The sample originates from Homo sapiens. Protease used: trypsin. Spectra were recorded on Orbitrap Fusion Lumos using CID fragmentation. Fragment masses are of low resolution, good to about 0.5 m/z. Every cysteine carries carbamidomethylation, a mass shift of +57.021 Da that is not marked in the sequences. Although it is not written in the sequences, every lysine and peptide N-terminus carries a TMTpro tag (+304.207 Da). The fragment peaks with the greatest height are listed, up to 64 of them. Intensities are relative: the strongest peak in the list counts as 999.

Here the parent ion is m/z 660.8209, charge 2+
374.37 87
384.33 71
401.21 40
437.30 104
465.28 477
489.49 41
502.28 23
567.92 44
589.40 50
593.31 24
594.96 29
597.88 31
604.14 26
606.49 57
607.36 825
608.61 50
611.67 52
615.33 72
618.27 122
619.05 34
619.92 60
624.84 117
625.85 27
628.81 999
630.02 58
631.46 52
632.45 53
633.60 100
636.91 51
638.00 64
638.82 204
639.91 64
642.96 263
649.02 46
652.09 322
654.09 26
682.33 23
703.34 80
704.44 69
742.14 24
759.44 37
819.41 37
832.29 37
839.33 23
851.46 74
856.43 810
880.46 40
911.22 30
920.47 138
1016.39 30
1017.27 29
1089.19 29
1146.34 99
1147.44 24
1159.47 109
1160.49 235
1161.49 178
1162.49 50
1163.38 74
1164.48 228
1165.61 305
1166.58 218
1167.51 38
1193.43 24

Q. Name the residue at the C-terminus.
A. It is arginine (R).

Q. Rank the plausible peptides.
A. CPPCTPER - 99%

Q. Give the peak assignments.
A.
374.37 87 ?
384.33 71 ?
401.21 40 y3
437.30 104 a1
465.28 477 b1
489.49 41 ?
502.28 23 y4
567.92 44 ?
589.40 50 ?
593.31 24 ?
594.96 29 ?
597.88 31 ?
604.14 26 ?
606.49 57 ?
607.36 825 ?
608.61 50 ?
611.67 52 ?
615.33 72 ?
618.27 122 ?
619.05 34 ?
619.92 60 ?
624.84 117 ?
625.85 27 ?
628.81 999 ?
630.02 58 ?
631.46 52 a3
632.45 53 ?
633.60 100 ?
636.91 51 ?
638.00 64 ?
638.82 204 ?
639.91 64 ?
642.96 263 ?
649.02 46 ?
652.09 322 p-H2O^2+
654.09 26 ?
682.33 23 ?
703.34 80 ?
704.44 69 ?
742.14 24 ?
759.44 37 y6
819.41 37 b4
832.29 37 ?
839.33 23 y7-NH3
851.46 74 ?
856.43 810 y7
880.46 40 ?
911.22 30 ?
920.47 138 b5
1016.39 30 ?
1017.27 29 ?
1089.19 29 ?
1146.34 99 b7
1147.44 24 b7 M+1
1159.47 109 ?
1160.49 235 ?
1161.49 178 ?
1162.49 50 ?
1163.38 74 ?
1164.48 228 ?
1165.61 305 ?
1166.58 218 ?
1167.51 38 ?
1193.43 24 ?

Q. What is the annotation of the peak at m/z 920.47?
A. At m/z 920.47 the ion is b5, which denotes the first 5 residues (CPPCT), charge 1+.

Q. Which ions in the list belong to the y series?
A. y3, y4, y6 and y7.